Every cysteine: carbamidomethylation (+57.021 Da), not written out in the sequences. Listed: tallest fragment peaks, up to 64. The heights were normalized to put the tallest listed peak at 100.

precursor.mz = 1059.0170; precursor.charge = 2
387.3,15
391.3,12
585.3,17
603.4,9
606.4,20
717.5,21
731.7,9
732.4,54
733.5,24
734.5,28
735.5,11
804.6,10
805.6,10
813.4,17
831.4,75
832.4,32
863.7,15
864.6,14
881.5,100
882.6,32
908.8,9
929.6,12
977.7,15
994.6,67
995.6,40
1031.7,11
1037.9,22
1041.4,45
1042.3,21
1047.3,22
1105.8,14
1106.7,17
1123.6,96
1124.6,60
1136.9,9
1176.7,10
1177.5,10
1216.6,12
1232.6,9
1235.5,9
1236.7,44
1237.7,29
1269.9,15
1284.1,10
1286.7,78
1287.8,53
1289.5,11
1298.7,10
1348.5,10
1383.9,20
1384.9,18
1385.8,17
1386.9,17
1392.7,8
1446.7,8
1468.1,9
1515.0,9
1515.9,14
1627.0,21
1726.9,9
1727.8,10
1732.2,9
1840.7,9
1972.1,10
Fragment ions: 387.3 is b3, 391.3 is y3, 585.3 is b5-18, 603.4 is b5, 606.4 is y5, 717.5 is y6-17, 732.4 is b6, 733.5 is b6 isotope, 734.5 is y6, 735.5 is y6 isotope, 831.4 is b7, 832.4 is b7 isotope, 881.5 is y7, 882.6 is y7 isotope, 977.7 is y8-17 or b8-17, 994.6 is y8 or b8, 1106.7 is y9-17 or b9-17, 1123.6 is y9 or b9, 1236.7 is b10, 1237.7 is b10 isotope, 1286.7 is y10, 1287.8 is y10 isotope, 1385.8 is y11, 1386.9 is y11 isotope, 1726.9 is b14, 1727.8 is b14 isotope
Ranking:
1. (+26)-FNVSEEVYEIFQNTMLK [highly likely, 90%]
Monoisotopic mass: 2116.0187 Da; Precursor error: +0.4 ppm; Intensity explained: 61%; Cleavages seen: 8 of 16; Protein: Transketolase (tkt, P66962); Location: 285-301; Taxon: Staphylococcus aureus; Stretches of unproven order: F1-V3, S4-E5, Y8-I10, N13-T14, M15-K17

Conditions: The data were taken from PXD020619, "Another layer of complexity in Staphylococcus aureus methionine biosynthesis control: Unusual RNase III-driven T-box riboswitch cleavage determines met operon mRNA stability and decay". This one is from Staphylococcus aureus subsp. aureus str. Newman. Experimental condition: strain: Newman; material: cells; medium: chemically defined medium without methionine; treatment: methionine addition after methionine deprivation; dose: 10 mM methionine. Cleaved with trypsin. Fragments were measured at unit resolution, so match them within 0.5 m/z.